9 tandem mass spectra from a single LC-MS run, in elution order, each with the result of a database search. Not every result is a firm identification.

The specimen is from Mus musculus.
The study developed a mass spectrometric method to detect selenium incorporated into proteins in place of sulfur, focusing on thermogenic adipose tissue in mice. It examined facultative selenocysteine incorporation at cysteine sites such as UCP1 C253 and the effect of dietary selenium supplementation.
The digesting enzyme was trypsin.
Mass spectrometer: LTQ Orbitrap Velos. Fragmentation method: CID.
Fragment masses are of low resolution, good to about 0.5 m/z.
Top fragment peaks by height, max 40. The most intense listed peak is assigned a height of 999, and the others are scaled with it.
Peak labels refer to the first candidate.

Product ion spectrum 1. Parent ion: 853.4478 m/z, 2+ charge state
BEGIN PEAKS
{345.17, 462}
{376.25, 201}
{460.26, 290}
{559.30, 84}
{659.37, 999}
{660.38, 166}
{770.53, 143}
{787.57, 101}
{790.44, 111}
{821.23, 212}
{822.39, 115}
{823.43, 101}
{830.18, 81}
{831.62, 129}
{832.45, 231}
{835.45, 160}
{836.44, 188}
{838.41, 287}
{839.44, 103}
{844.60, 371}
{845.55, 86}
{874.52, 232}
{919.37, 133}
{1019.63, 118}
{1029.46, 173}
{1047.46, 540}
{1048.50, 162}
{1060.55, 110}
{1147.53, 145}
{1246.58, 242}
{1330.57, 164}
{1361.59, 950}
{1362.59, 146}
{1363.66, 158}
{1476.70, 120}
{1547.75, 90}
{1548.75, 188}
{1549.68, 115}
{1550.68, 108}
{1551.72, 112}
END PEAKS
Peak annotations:
y1: 376.25
y4: 659.37
y5: 787.57
y6: 874.52
y7: 1060.55
y8: 1147.53
y9: 1246.58
y10: 1361.59
b1: 345.17
b2: 460.26
b3: 559.30
b5: 832.45
b6: 919.37
b7: 1047.46
b10: 1330.57
b7-H2O: 1029.46
parent-H2O^2: 844.60
y4 13C: 660.38
b7 13C: 1048.50
y10 13C: 1362.59
First choice: [TMT6plex]-N[Deamidated]DVSWSQPGEK[TMT6plex]
P(correct): 99%
Error: +5.0 ppm; Matched intensity: 68%; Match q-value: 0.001

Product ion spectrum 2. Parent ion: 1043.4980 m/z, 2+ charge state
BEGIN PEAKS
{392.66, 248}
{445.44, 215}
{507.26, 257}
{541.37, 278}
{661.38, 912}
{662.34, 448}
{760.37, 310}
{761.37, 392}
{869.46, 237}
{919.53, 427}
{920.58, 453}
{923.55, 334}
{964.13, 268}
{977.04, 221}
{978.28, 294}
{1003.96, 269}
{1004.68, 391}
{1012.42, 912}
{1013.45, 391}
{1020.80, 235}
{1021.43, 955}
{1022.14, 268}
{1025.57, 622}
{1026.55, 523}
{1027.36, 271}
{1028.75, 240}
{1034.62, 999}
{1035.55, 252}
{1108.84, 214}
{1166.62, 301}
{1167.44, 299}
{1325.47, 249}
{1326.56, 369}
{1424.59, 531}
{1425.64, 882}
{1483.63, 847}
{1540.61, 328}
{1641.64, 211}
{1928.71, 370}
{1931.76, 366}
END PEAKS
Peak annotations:
y7: 919.53
y10: 1325.47
y11: 1424.59
b2: 445.44
b4: 661.38
b5: 760.37
b6: 923.55
b8: 1166.62
b4 13C: 662.34
First choice: [TMT6plex]-SQTDVYNESTNLTC[Nethylmaleimide]R as its M+1 isotope
P(correct): 80%
Other possibilities: none of these (20%)

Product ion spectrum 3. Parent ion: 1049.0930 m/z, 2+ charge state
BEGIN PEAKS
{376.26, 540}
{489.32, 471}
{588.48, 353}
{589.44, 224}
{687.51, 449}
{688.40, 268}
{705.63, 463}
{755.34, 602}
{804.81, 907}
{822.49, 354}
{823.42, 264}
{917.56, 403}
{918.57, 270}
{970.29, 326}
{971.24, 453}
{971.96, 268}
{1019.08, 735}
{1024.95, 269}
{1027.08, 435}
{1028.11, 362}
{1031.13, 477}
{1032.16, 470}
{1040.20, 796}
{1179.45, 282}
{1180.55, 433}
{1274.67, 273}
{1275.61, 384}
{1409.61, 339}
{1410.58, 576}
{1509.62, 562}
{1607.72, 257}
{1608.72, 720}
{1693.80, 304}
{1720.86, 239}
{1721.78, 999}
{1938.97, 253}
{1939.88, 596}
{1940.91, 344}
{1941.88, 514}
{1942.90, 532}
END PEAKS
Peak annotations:
y1: 376.26
y2: 489.32
y4: 687.51
y6: 917.56
y9: 1274.67
b5: 822.49
b8: 1179.45
b10: 1409.61
b10^2: 705.63
b12: 1607.72
b13: 1720.86
y3 or y8^2: 588.48
y6 13C: 918.57
First choice: [TMT6plex]-SGRYEVEETEVVIK[TMT6plex] as its M+1 isotope
P(correct): 85%
Other possibilities: none of these (15%)
Matched intensity: 26%; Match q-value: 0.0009

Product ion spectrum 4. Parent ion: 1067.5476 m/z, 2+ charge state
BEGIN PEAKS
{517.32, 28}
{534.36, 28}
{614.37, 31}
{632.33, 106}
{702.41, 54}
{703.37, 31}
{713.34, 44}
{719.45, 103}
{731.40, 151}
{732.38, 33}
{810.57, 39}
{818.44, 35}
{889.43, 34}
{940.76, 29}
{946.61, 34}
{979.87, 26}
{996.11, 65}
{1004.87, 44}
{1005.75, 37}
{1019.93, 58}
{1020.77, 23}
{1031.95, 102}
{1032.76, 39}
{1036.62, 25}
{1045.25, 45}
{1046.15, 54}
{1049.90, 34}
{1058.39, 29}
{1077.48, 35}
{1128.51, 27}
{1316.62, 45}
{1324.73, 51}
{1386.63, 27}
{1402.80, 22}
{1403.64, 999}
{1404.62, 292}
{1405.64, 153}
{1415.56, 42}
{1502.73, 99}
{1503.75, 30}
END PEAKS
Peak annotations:
y3: 534.36
y5: 719.45
y6: 818.44
y7: 946.61
y8: 1077.48
y11: 1403.64
y12: 1502.73
y15^2: 889.43
y18^2: 1031.95
b7: 632.33
b8: 731.40
b13: 1316.62
b14: 1415.56
y3-NH3: 517.32
y11-NH3: 1386.63
b7-H2O: 614.37
b8-H2O: 713.34
b8 13C: 732.38
y11 13C: 1404.62
y12 13C: 1503.75
First choice: AAVDAGFVPNDMQVGQTGK[TMT6plex]
P(correct): 99%
Error: +3.7 ppm; Matched intensity: 72%; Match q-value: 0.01

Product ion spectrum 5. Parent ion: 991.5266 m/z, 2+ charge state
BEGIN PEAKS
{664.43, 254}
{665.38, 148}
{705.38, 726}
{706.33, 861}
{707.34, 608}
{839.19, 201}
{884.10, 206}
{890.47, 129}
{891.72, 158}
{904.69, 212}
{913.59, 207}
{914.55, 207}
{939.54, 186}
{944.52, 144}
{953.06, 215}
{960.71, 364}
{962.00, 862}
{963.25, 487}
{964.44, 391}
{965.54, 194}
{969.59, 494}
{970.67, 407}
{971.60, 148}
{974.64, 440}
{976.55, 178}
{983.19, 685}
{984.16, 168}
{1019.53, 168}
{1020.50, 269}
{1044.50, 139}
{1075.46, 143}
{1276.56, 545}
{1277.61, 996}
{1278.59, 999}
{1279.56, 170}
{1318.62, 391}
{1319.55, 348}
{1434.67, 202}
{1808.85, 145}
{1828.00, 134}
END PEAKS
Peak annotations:
y6: 705.38
b3: 664.43
b5: 890.47
b6: 1019.53
b9: 1276.56
y9-H2O: 944.52
First choice: [TMT6plex]-YRDLIEAADTIGQMR as its M+1 isotope
P(correct): 30%
Other possibilities: [TMT6plex]-YRDLIEAADTIGQ[Deamidated]MR (20%); none of these (50%)

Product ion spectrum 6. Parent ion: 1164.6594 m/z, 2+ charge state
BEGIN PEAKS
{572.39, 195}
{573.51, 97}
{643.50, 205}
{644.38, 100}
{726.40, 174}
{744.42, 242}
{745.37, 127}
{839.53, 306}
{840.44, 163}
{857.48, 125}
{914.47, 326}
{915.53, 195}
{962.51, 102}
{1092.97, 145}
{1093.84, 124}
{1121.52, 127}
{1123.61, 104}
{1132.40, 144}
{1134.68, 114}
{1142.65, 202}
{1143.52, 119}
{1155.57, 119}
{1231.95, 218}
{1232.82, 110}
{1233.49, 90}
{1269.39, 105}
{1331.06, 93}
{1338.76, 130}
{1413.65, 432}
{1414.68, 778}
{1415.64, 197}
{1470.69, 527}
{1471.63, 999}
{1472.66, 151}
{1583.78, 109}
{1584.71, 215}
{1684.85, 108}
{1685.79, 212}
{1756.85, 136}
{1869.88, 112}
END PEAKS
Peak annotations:
y13: 1413.65
y14: 1470.69
y15: 1583.78
y16: 1684.85
b4: 572.39
b5: 643.50
b6: 744.42
b7: 857.48
b8: 914.47
b12: 1338.76
b6-H2O: 726.40
b7-H2O: 839.53
b4 13C: 573.51
b5 13C: 644.38
b6 13C: 745.37
b7-H2O 13C: 840.44
b8 13C: 915.53
First choice: [TMT6plex]-ASALATIGPPTELITSEVTAR as its M+1 isotope
P(correct): 90%
Matched intensity: 43%; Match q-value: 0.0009

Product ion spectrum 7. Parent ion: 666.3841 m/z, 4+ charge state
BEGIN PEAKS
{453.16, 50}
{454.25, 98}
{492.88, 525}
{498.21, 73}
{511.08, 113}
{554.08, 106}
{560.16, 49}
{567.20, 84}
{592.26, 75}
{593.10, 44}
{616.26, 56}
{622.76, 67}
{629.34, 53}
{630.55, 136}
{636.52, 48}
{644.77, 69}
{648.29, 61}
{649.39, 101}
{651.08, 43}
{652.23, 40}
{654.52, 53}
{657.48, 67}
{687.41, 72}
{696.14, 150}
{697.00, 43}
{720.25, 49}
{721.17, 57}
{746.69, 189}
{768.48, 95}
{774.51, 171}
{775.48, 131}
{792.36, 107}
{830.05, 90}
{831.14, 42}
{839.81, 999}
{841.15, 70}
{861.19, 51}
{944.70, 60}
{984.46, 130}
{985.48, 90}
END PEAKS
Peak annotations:
y5: 616.26
y6: 687.41
y7: 774.51
y9: 984.46
y9^2: 492.88
y12^2: 636.52
b8^2: 696.14
b9^2: 746.69
b11^2: 839.81
y9 13C: 985.48
First choice: [TMT6plex]-K[TMT6plex]VALEMLFTGEPISAQEALR as its M+1 isotope
P(correct): 90%
Matched intensity: 53%; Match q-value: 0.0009

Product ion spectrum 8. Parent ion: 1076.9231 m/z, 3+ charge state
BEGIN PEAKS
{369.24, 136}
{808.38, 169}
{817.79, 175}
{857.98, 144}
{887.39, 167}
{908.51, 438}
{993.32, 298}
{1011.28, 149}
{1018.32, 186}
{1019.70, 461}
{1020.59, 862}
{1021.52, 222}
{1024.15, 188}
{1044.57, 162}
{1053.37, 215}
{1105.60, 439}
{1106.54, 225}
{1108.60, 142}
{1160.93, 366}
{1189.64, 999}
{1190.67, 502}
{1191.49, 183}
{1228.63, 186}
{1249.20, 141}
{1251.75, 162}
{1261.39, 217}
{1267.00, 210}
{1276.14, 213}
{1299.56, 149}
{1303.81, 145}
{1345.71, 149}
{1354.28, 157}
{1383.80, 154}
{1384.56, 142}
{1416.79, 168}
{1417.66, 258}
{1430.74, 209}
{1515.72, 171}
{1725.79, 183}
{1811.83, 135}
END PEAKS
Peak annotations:
y3: 369.24
y8: 808.38
y11: 1105.60
y14: 1416.79
y17^2: 857.98
y19^2: 1019.70
y22^2: 1160.93
b8: 908.51
b11: 1189.64
b16: 1811.83
b27^2: 1430.74
y11 13C: 1106.54
b11 13C: 1190.67
First choice: [TMT6plex]-GAVEGPPAPALPC[Nethylmaleimide]PISPTLSPLPEAAAPPR as its M+1 isotope
P(correct): 90%
Matched intensity: 44%; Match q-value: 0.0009

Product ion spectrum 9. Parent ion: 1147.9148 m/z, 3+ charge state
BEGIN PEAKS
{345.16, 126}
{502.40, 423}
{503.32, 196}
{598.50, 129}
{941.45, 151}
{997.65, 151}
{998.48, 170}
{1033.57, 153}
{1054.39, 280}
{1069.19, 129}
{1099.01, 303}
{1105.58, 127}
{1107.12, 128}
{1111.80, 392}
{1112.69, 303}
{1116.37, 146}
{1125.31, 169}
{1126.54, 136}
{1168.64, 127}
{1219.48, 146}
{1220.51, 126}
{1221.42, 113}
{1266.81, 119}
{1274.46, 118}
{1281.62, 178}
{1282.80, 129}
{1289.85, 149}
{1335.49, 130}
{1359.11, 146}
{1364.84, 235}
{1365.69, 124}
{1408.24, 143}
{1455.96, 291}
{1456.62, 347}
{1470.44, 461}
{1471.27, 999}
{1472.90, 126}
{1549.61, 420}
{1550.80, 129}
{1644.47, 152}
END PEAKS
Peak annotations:
y4: 502.40
y9: 1219.48
y20^2: 1359.11
y22^2: 1455.96
b1: 345.16
b6^2: 598.50
b9: 1549.61
b12^2: 941.45
b13^2: 997.65
b14^2: 1054.39
b15^2: 1111.80
b20^2: 1470.44
y9 13C: 1220.51
b9 13C: 1550.80
First choice: [TMT6plex]-DWPPIK[TMT6plex]PEQAMELLDC[Nethylmaleimide]NYPDPMVR as its M+1 isotope
P(correct): 80%
Other possibilities: [TMT6plex]-DWPPIK[TMT6plex]PEQAMELLDC[Nethylmaleimide]N[Deamidated]YPDPMVR (5%)